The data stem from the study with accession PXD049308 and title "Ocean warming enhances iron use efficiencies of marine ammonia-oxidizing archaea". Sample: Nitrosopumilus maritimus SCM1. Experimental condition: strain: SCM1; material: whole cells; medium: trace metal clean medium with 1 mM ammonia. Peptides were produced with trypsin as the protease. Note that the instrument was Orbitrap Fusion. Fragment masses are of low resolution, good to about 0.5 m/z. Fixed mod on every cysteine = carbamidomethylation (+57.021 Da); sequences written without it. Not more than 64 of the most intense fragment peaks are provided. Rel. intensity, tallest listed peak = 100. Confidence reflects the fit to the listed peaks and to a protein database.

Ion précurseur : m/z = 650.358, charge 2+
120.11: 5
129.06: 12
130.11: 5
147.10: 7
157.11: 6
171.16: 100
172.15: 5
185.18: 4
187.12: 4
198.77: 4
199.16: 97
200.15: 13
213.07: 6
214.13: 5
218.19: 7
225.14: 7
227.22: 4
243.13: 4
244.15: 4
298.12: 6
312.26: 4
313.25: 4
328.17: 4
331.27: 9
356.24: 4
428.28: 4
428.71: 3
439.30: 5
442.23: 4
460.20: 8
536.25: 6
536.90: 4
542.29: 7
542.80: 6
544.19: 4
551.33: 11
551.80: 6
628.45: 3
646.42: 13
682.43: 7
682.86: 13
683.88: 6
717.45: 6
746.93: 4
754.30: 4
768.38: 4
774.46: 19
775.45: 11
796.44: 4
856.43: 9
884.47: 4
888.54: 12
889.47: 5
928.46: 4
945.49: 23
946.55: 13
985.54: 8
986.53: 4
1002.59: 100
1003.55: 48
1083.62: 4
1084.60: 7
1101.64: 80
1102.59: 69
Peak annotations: y1 147.10, y2 218.19, y3 331.27, y4 460.20, y5 646.42, y6 717.45, y7 774.46, y8 888.54, y9 945.49, y10 1002.59, y11 1101.64, y11++ 551.33, b2 199.16, b3 298.12, y1-H2O 129.06, y3-H2O 313.25, y4-H2O 442.23, y5-H2O 628.45, y9-NH3 928.46, y10-NH3 985.54, y11-H2O 1083.62, y11-NH3 1084.60, a2 171.16, y7 isotope 775.45, y8 isotope 889.47, y9 isotope 946.55, y10-NH3 isotope 986.53, y10 isotope 1003.55, y11 isotope 1102.59
Top hit: VVVGGNGAWELAK - near certain
PTMs: none | Calculated mass: 1298.6983 Da | Explained intensity: 79% | Bond coverage: 11 of 12 | From protein: Radical SAM domain protein (Nmar_0336, A9A448) | Position in protein: 147-159 | Taxon: Nitrosopumilus maritimus | Stretches of unproven order: none